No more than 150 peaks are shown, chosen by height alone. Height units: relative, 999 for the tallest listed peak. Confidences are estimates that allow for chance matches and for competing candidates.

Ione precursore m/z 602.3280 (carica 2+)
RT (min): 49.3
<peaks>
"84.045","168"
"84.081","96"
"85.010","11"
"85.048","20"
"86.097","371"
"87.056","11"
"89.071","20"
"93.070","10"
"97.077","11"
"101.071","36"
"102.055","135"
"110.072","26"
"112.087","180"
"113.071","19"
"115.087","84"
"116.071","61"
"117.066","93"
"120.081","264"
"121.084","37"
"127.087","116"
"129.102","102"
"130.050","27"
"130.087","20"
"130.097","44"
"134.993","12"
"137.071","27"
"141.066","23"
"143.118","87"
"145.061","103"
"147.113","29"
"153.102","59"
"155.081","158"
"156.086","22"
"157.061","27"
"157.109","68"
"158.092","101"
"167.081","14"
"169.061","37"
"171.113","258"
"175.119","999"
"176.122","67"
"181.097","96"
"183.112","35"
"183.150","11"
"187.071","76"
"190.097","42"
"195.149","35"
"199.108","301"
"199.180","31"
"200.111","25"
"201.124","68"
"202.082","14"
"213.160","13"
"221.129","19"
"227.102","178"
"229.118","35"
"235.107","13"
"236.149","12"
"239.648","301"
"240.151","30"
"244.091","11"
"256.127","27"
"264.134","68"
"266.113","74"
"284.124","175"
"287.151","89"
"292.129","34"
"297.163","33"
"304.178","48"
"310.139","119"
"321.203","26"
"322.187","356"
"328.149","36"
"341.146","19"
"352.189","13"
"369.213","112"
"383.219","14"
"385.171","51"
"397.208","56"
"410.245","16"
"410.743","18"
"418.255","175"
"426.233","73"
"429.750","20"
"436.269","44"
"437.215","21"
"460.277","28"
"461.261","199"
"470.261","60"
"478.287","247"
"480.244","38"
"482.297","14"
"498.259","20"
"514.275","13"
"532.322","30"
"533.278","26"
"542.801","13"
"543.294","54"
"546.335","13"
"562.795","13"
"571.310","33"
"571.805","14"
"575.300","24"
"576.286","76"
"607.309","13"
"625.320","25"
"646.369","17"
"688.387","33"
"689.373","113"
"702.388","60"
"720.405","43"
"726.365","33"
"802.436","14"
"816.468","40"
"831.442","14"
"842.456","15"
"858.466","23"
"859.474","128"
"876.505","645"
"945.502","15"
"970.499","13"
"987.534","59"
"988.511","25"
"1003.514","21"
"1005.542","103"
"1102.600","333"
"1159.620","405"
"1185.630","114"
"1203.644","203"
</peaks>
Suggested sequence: TPEGLLDFRR, very high
Mods: none | Elemental formula: C53H86N16O16 | Calculated monoisotopic mass: 1202.6408 Da | Mass error: +0.6 ppm | Share of listed intensity explained: 62% | Bond coverage: 7 of 9 | Species: Priestia megaterium | Observed mass: 1202.641 Da
Fragment annotation: 84.045 -> immonium E-H2O | 85.048 -> immonium E-H2O isotope | 86.097 -> immonium L/I | 102.055 -> immonium E | 112.087 -> immonium R-NH3 | 120.081 -> immonium F | 121.084 -> immonium F isotope | 157.109 -> y1-H2O+ | 158.092 -> y1-NH3+ | 169.061 -> internal EG-H2O | 171.113 -> a2+ | 175.119 -> y1+ | 176.122 -> y1+ isotope | 181.097 -> b2-H2O+ | 187.071 -> internal EG | 199.108 -> b2+ | 200.111 -> b2+ isotope | 201.124 -> internal LD-CO | 227.102 -> internal PE | 229.118 -> internal LD | 266.113 -> internal PEG-H2O | 284.124 -> internal PEG | 304.178 -> internal FR | 310.139 -> b3-H2O+ | 328.149 -> b3+ | 385.171 -> b4+ | 397.208 -> internal PEGL | 410.245 -> y6++ | 429.750 -> y7-H2O++ | 460.277 -> y3-H2O+ | 461.261 -> y3-NH3+ | 470.261 -> a5+ | 478.287 -> y3+ | 480.244 -> b5-H2O+ | 498.259 -> b5+ | 542.801 -> y9-H2O++ | 543.294 -> y9-NH3++ | 575.300 -> y4-H2O+ | 576.286 -> y4-NH3+ | 625.320 -> internal PEGLLD | 688.387 -> y5-H2O+ | 689.373 -> y5-NH3+ | 726.365 -> b7+ | 859.474 -> y7-NH3+ | 876.505 -> y7+ | 987.534 -> y8-H2O+ | 988.511 -> y8-NH3+ | 1005.542 -> y8+ | 1102.600 -> y9+ | 1203.644 -> precursor+

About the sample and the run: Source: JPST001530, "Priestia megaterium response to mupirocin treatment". Organism(s): Priestia megaterium NBRC 15308 = ATCC 14581. Experimental condition: strain: NBRC 15308 (ATCC 14581). Peptides were generated by digestion with trypsin. Measured on Q Exactive.